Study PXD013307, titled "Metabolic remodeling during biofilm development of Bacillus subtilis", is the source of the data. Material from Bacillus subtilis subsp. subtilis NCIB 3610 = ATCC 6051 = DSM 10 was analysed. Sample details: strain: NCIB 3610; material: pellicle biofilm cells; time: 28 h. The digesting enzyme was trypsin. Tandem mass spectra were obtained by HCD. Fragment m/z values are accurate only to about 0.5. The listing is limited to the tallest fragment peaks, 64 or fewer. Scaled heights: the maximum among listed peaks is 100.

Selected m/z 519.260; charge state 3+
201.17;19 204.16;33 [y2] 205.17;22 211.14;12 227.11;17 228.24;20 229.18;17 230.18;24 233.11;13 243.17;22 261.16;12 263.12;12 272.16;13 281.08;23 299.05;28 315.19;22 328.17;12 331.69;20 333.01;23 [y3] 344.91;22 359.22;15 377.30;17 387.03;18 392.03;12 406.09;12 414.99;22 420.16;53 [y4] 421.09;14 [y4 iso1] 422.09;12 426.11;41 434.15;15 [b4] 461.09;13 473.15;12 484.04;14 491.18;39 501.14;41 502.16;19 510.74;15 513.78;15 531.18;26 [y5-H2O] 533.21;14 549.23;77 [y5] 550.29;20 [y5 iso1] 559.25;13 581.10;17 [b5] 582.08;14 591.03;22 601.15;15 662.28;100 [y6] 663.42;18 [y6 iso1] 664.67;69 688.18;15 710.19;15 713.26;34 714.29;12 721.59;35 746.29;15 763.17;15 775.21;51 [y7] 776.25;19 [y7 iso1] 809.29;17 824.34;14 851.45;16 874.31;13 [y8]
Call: GFDNFTVLLESEGK
Match confidence: 99%
PTMs: none; Elemental formula: C70H106N16O24; Matched intensity: 33%; Backbone bonds with an ion: 9 of 13; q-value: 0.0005; Neutral mass: 1554.758 Da